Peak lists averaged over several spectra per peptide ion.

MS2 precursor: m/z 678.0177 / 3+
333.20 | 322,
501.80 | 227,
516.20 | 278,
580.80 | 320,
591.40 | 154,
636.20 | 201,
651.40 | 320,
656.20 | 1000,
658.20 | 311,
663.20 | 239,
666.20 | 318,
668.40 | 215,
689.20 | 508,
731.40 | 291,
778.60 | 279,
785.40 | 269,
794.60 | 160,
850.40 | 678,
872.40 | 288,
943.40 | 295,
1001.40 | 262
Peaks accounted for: y3+ +GEK (333.20), y6+ +PLI (656.20), y7+ +E (785.40), y8+ +S (872.40), y9+ +E (1001.40), y13++ (651.40), b6+ (731.40), b10++ (516.20), b11++ +E (580.80), b13++ +SE (689.20), b16++ +PLI (850.40), b18++ or y18++ (943.40)
Proposed peptides:
  FHIYAVSGGVESEPLIGEK, good, 90%
Matched intensity: 70%; Cleavages seen: 6 of 18

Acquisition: The biological material was derived from Danio rerio. Acquired with CID fragmentation. Fragment tolerance: 0.5 m/z.